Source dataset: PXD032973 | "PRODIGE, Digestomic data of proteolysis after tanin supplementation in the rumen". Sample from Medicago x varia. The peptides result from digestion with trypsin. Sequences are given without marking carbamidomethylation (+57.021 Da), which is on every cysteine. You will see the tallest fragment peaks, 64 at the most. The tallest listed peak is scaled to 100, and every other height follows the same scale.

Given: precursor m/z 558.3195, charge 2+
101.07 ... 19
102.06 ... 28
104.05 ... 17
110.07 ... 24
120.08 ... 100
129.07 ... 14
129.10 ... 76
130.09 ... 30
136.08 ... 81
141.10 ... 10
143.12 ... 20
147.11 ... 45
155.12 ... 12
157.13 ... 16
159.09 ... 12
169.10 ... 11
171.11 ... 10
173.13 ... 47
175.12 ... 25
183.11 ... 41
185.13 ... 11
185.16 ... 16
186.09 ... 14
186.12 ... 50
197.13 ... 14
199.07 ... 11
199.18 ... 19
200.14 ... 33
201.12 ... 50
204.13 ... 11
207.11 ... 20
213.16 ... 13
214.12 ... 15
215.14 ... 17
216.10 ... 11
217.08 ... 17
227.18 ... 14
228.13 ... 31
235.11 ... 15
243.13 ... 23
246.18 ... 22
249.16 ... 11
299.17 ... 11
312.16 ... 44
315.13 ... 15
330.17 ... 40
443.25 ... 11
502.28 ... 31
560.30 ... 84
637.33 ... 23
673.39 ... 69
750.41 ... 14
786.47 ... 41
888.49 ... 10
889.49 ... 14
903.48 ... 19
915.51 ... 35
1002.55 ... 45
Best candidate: LSELLGT[Formyl]QVK (0.85)
Mods: formylation on T7
Monoisotopic mass: 1114.6234 Da
Intensity explained: 47%
Bonds covered: 7 of 9
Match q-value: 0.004
Neutral mass: 1114.624 Da
Order not fixed by the main ion series: G6-Q8
Ion assignments:
m/z 101.07: Imm-Q
m/z 102.06: Imm-E
m/z 129.10: y1-18
m/z 130.09: y1-17
m/z 147.11: y1
m/z 173.13: a2
m/z 183.11: b2-18
m/z 201.12: b2
m/z 246.18: y2
m/z 312.16: b3-18
m/z 315.13: GT[Formyl]Q internal
m/z 330.17: b3
m/z 443.25: b4
m/z 560.30: y5
m/z 673.39: y6
m/z 786.47: y7
m/z 915.51: y8
m/z 1002.55: y9